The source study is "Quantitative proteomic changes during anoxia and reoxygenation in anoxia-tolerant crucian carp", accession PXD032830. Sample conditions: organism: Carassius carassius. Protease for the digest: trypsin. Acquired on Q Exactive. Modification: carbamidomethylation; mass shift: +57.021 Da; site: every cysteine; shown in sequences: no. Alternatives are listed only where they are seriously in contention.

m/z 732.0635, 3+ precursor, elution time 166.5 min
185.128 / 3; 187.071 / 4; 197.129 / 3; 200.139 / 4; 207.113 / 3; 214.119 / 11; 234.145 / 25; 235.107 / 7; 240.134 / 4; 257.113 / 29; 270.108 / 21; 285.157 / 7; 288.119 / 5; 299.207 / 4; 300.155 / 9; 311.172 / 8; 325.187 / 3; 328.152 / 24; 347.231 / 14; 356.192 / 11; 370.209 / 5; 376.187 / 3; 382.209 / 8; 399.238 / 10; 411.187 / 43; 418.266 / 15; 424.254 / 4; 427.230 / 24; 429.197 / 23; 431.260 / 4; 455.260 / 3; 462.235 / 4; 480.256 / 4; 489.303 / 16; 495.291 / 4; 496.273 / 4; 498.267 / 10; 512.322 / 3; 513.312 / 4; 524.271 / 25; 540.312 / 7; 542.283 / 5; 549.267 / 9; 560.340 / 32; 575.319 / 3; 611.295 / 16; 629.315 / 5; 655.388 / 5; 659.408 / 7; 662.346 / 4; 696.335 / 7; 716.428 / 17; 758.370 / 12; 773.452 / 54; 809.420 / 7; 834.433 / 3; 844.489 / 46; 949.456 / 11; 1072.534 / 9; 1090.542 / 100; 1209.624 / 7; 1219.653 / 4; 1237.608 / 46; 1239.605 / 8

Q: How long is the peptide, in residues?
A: The peptide has 22 residues.

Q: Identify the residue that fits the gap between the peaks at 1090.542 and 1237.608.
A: The interval measures 147.066 and matches phenylalanine (F), residue mass 147.068.

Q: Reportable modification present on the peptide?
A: Modified: yes (acetylation on the N-terminus).

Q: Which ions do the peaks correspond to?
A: 185.128 int. LA, 187.071 int. DA, 200.139 int. AK, 207.113 int. SF-28, 214.119 int. GGV, 234.145 y2, 235.107 int. SF, 257.113 b2, 270.108 int. DAT-18, 285.157 int. AGGV, 288.119 int. DAT, 300.155 a3, 328.152 b3, 347.231 y3, 376.187 int. DFL, 411.187 b4-18, 418.266 y4, 429.197 b4, 462.235 int. FAKD, 489.303 y5, 524.271 b5-18, 542.283 b5, 560.340 y6, 629.315 b6, 659.408 y7, 716.428 y8, 758.370 b7-18, 773.452 y9, 844.489 y10, 1072.534 b10-18, 1090.542 b10, 1237.608 b11

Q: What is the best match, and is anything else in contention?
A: [Acetyl]-VDATLSFAKDFLAGGVAAAISK - firm

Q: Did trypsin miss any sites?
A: 1, located after K9.

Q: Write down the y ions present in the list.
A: y2, y3, y4, y5, y6, y7, y8, y9 and y10.

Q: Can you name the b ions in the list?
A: b2, b3, b4, b5, b6, b10 and b11.

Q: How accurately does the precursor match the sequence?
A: Calculated m/z: 732.0633; error: +0.2 ppm.